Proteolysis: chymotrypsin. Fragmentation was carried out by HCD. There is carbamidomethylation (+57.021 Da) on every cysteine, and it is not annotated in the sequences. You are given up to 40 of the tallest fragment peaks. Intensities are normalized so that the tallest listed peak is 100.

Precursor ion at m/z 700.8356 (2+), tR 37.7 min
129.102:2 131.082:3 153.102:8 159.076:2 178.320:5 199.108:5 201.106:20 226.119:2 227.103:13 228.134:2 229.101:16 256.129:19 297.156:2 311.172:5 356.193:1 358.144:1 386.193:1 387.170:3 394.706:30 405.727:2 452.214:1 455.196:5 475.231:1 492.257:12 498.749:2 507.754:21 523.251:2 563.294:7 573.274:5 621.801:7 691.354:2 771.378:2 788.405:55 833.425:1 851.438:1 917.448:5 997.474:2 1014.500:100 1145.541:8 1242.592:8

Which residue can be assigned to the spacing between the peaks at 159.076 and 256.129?
That is a gap of 97.053, so it matches proline (P) (residue mass 97.053).

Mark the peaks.
492.257 = y4+, 563.294 = y5+, 691.354 = y6+, 788.405 = y7+, 394.706 = y7++, 917.448 = y8+, 1014.500 = y9+, 507.754 = y9++, 1145.541 = y10+, 573.274 = y10++, 1242.592 = y11+, 621.801 = y11++, 159.076 = b2+, 256.129 = b3+, 387.170 = b4+, 475.231 = y4-NH3+, 771.378 = y7-NH3+, 386.193 = y7-NH3++, 997.474 = y9-NH3+, 498.749 = y9-H2O++, 131.082 = a2+, 228.134 = a3+, 199.108 = internal PE-CO, 201.106 = internal PM-CO, 226.119 = internal PQ, 227.103 = internal PE, 229.101 = internal PM, 297.156 = internal PQA, 358.144 = internal MPE, 452.214 = internal PEPQ, 455.196 = internal PMPE, 523.251 = internal PEPQA

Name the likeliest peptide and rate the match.
SAPMPEPQAPGRY (very high)

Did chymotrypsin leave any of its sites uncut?
No missed sites.

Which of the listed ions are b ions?
b2, b3 and b4.

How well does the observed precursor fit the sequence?
The deviation from the calculated m/z of 700.8350 is +0.9 ppm.

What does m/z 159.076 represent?
Assignment for m/z 159.076: b2+, i.e. the first 2 residues (SA), charge 1+.